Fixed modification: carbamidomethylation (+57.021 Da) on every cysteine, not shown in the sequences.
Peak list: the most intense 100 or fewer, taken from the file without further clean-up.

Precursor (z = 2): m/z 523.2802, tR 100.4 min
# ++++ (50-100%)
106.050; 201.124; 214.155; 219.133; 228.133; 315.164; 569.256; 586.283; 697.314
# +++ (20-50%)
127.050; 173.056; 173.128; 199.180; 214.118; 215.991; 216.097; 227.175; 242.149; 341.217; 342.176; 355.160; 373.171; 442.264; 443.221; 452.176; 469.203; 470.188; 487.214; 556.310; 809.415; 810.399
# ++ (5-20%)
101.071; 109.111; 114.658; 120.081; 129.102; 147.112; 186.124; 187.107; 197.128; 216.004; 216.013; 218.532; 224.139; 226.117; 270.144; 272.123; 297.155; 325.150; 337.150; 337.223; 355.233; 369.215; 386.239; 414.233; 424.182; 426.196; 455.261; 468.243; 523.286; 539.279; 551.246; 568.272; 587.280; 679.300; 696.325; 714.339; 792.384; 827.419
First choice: GDVTNVQILS - 99%
Formula: C44H76N12O17; Mass error: +0.7 ppm; Intensity explained: 74%; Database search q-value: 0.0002; Measured neutral mass: 1044.546 Da
Assigned peaks:
* 219.133 = y2
* 586.283 = b6
* 106.050 = y1
* 697.314 = b7-NH3
* 315.164 = int. VTN
* 201.124 = y2-H2O
* 569.256 = b6-NH3
* 214.155 = int. QI-CO
* 228.133 = int. VQ
* 443.221 = int. TNVQ
* 469.203 = b5-H2O
* 242.149 = int. QI
* 342.176 = int. NVQ
* 227.175 = int. IL
* 216.097 = int. TN
* 341.217 = int. VQI
* 355.160 = b4-H2O
* 487.214 = b5
* 442.264 = y4-H2O
* 214.118 = int. NV
* 470.188 = b5-NH3
* 199.180 = int. IL-CO
* 809.415 = b8-H2O
* 373.171 = b4
* 810.399 = b8-NH3
* 173.056 = b2
* 101.071 = Q immonium
* 186.124 = int. NV-CO
* 272.123 = b3
* 714.339 = b7
* 355.233 = int. QIL
* 414.233 = int. VTNV
* 696.325 = b7-H2O
* 455.261 = int. NVQI
* 297.155 = int. VTN-H2O
* 827.419 = b8
* 568.272 = b6-H2O

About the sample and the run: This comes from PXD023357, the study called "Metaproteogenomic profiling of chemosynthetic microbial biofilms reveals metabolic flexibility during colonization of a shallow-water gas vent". The sample: organism: microbial mat metagenome (Epsilon- and Gammaproteobacteria); material: filamentous microbial biofilm; setting: shallow-water marine gas vent, about 3 m depth; extract: total protein, Laemmli buffer and urea, in-gel trypsin digest; method: label-free nanoLC-MS/MS, C18, Q Exactive HF, data-dependent acquisition. Proteolysis was carried out with trypsin.